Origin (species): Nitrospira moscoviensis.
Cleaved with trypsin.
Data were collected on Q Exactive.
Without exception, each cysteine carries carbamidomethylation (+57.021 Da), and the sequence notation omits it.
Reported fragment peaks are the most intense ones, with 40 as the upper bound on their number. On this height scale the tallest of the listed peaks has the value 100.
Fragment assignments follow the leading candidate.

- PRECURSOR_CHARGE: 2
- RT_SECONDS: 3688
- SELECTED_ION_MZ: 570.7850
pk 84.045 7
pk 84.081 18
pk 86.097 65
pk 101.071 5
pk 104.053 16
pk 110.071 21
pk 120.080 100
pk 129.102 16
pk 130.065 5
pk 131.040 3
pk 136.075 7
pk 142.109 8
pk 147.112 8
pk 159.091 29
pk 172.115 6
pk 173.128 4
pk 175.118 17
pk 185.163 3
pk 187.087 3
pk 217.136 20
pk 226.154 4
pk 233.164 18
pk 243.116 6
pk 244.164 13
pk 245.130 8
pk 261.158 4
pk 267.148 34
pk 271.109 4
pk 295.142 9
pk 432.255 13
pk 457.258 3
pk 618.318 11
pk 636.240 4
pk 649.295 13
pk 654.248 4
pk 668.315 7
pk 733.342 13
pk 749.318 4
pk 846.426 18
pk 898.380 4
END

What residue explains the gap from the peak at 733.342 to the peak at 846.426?
The step is 113.084; leucine or isoleucine (L/I) has residue mass 113.084 and matches it.

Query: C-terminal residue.
R, that is, arginine.

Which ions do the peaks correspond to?
ion	m/z
y1	175.118
y4	432.255
y6	618.318
y7	733.342
y8	846.426
b2	295.142
a2	267.148
internal FL-CO	233.164
internal FL	261.158
immonium L/I	86.097
immonium F	120.080

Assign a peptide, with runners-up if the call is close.
FFLDADASVR
Certainty: secure, 99%
Close rivals: nothing close

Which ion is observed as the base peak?
At m/z 120.080: immonium F, corresponding to the immonium ion of phenylalanine.